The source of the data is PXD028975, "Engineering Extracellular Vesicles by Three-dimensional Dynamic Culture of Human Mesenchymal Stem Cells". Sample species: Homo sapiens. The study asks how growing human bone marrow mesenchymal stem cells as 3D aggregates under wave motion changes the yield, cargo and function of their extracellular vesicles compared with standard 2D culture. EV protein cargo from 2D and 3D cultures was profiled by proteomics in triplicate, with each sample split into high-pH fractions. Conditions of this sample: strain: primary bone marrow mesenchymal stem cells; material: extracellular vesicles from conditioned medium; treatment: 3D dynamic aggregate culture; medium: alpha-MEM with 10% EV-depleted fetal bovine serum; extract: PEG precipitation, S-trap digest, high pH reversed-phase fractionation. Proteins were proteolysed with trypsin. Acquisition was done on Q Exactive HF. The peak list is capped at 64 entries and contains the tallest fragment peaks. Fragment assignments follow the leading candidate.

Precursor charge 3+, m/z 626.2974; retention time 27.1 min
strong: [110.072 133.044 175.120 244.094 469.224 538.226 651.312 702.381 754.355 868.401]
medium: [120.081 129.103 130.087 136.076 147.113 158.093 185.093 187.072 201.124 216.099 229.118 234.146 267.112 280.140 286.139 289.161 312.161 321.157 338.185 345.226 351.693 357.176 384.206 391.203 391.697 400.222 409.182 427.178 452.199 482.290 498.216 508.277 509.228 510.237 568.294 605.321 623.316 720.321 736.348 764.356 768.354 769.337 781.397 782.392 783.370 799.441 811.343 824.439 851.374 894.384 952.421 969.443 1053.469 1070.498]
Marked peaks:
175.120 → y1 +R
605.321 → y5
702.381 → y6 +P
351.693 → y6^2+
799.441 → y7 +P
400.222 → y7^2+
384.206 → b3 +FVH
158.093 → y1-NH3
110.072 → imm(H)
120.081 → imm(F)
Possible sequences:
1. FVHFDDTSEPPTETVR: highly likely
Precursor mass error: +3.4 ppm
Share of listed intensity explained: 19%
Backbone bonds with an ion: 5 of 15
Species: Bos taurus
Neutral mass: 1875.870 Da
Residues whose order the peaks leave open: F1-H3, F4-E9, T12-V15